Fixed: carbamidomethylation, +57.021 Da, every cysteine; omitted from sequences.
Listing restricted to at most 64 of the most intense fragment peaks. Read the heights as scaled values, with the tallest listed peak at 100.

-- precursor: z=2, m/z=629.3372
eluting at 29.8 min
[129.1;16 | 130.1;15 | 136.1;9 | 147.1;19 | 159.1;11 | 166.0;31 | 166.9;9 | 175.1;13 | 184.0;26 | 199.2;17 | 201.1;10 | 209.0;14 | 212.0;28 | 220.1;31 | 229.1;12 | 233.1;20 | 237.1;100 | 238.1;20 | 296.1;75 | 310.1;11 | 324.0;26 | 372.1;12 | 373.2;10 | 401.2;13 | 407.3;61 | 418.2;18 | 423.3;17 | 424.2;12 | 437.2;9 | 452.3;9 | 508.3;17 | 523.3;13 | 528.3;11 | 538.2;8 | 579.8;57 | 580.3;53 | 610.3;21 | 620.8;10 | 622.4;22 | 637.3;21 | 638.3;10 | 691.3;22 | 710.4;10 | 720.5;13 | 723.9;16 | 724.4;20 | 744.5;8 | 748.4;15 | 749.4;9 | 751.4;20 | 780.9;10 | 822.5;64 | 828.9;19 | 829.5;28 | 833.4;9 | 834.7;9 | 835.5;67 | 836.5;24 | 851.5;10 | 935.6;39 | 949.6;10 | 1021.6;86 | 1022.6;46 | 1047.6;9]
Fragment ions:
mz,ion
237.1,b2+
1021.6,y8+
835.5,y7+
407.3,y3+
579.8,y9++
1022.6,y8+ isotope
836.5,y7+ isotope
637.3,b5+
147.1,y1+
418.2,y7++
508.3,y4+
423.3,b3+
129.1,y1-H2O+
720.5,y6+
310.1,y2+
159.1,W immonium
638.3,b5+ isotope
851.5,b7+
833.4,b7-H2O+
136.1,Y immonium
538.2,b4+
ID: VHWDVLTPYK (99%)
Calculated mass: 1256.6554 Da | Cleavages seen: 9 of 9 | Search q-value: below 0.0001 | Protein match: Glutamine synthetase (Nmar_1790, A9A3Y6) | Observed mass: 1256.660 Da | Order not shown by the fragments: none

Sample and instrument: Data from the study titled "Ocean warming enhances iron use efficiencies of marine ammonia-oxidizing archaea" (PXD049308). Source species: Nitrosopumilus maritimus SCM1. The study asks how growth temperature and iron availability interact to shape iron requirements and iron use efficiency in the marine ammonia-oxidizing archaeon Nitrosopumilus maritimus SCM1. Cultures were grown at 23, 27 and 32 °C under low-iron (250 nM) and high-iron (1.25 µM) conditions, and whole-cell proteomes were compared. Sample conditions: strain: SCM1; material: whole cells; medium: trace metal clean medium with 1 mM ammonia. Digestion enzyme: trypsin. The instrument in this experiment was Orbitrap Fusion. Fragment m/z values are accurate only to about 0.5.